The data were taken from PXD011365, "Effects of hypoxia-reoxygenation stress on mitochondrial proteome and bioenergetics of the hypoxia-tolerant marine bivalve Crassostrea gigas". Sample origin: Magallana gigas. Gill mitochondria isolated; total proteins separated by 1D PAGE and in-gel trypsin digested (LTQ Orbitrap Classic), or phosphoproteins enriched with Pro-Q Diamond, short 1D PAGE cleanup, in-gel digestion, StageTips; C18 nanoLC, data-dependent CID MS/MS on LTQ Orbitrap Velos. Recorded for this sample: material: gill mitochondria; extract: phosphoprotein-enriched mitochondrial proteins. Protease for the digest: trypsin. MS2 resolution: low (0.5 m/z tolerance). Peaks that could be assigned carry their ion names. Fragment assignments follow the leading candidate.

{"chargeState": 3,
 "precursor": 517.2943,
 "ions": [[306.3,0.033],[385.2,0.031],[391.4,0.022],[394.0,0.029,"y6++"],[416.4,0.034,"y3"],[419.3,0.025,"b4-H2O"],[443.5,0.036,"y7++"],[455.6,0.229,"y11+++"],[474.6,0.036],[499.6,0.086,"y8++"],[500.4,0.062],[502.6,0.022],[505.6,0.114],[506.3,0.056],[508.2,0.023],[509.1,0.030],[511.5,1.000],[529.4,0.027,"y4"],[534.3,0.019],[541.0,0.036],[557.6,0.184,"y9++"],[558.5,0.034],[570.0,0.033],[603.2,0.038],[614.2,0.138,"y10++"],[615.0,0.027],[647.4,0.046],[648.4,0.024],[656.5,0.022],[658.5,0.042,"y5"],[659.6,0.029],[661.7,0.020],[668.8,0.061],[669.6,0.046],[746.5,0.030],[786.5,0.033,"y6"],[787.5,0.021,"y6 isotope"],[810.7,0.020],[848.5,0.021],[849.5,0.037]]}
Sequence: EGHIDIVQELLKR
Assignment confidence: 99%
Other candidates: none close
Formula: C68H116N20O21
Intensity explained: 31%
From protein: Ankyrin-2 (CGI_10019530, K1Q086)
Location: 82-94
Observed mass: 1548.861 Da